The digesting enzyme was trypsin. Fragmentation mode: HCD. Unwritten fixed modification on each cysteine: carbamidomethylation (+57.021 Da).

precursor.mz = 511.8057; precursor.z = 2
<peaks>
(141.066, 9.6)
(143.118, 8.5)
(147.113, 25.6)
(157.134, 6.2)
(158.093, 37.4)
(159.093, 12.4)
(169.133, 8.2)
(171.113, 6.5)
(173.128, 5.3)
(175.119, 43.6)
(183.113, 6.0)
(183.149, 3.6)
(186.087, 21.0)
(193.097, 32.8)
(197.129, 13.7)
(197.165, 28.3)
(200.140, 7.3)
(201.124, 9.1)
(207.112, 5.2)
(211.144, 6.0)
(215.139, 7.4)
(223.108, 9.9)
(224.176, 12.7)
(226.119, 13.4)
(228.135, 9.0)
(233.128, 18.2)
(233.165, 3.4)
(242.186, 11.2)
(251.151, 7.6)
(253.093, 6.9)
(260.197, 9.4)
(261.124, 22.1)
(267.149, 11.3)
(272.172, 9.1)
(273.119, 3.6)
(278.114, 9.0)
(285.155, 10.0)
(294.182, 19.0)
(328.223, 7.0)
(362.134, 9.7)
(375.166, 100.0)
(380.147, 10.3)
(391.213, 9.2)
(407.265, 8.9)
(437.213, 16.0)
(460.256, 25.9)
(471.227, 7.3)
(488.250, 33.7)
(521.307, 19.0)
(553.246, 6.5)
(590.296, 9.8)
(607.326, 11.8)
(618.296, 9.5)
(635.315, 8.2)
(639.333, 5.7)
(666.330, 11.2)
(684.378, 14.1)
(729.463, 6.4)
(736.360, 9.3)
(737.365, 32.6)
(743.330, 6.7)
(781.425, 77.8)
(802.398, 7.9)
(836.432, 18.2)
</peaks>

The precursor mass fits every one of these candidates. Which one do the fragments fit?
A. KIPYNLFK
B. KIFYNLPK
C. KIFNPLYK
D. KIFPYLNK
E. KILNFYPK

A
b and y ions matched in the spectrum: 8 for A, 4 for B, 4 for C, 4 for D and 4 for E.

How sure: very strong
Explained peaks:
internal-PYN 375.166
y6 781.425
internal-IPYN 488.250
y1 147.113
y4 521.307
y2 294.182
y5 684.378
b2-H2O 224.176
b2 242.186
y6++ 391.213
y3 407.265
internal-PYNLF 635.315